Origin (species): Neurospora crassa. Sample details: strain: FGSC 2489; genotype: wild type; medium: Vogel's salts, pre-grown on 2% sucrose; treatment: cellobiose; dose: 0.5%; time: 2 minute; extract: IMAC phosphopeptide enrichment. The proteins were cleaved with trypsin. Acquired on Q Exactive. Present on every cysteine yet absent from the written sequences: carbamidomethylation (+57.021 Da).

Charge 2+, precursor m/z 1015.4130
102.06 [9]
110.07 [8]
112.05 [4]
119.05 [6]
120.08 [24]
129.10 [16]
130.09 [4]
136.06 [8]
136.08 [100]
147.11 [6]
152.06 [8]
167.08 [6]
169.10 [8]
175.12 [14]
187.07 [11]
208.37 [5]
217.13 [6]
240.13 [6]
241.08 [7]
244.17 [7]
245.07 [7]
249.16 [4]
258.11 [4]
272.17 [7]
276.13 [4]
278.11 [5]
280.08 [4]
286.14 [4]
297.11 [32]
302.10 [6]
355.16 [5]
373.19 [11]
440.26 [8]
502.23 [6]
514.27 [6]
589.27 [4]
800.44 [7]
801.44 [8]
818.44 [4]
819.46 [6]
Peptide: EGVSPFQESGGDEDEGLYD
Chance of being right: 60%
Neutral mass: 2028.811 Da
Identified fragments: a1 at 102.06 | immonium F at 120.08 | immonium Y at 136.08 | b2 at 187.07 | int. DE at 245.07 | int. QE at 258.11 | int. FQ at 276.13 | b3 at 286.14 | y2 at 297.11 | int. GDE at 302.10 | b4-H2O at 355.16 | int. PFQ at 373.19 | int. PFQE at 502.23